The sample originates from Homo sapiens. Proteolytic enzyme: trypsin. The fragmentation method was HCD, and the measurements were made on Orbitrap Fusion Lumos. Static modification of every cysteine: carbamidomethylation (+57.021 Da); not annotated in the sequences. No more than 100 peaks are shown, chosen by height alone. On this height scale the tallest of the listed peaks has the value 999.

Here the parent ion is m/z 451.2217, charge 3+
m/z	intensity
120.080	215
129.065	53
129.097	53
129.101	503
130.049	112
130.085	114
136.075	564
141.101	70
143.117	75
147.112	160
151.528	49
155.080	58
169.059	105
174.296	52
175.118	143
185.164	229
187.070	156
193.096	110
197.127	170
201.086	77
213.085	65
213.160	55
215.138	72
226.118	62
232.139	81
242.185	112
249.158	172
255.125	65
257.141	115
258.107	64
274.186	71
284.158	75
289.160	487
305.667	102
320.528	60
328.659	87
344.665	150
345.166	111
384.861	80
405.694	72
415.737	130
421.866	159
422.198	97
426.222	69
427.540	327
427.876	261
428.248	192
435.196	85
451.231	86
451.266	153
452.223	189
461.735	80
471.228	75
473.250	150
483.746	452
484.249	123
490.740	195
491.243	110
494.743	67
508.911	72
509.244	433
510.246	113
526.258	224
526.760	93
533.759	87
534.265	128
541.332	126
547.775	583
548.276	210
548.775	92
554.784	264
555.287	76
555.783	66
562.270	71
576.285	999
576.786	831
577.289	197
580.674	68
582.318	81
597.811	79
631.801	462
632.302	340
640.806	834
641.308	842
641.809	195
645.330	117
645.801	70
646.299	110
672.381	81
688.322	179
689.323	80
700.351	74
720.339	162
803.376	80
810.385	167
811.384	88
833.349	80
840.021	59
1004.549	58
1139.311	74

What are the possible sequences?
  AEGQRPGFGYGGR, high

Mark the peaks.
120.08 [imm. F], 136.08 [imm. Y], 155.08 [internal PG], 169.06 [internal EG-H2O], 175.12 [y1+], 187.07 [internal EG], 201.09 [b2+], 232.14 [y2+], 255.13 [y5++], 258.11 [b3+], 289.16 [y3+], 328.66 [y6++], 405.69 [y8++], 427.54 [y12+++], 427.88 [y12+++ 13C], 435.20 [y4-NH3+], 471.23 [internal EGQR], 483.75 [y9++], 484.25 [y9++ 13C], 509.24 [y5+], 510.25 [y5+ 13C], 547.78 [y10++], 548.28 [y10++ 13C], 548.78 [y10++ 13C2], 576.29 [y11++], 576.79 [y11++ 13C], 577.29 [y11++ 13C2], 631.80 [y12-H2O++], 632.30 [y12-H2O++ 13C], 640.81 [y12++], 641.31 [y12++ 13C], 641.81 [y12++ 13C2], 810.39 [y8+], 811.38 [y8+ 13C]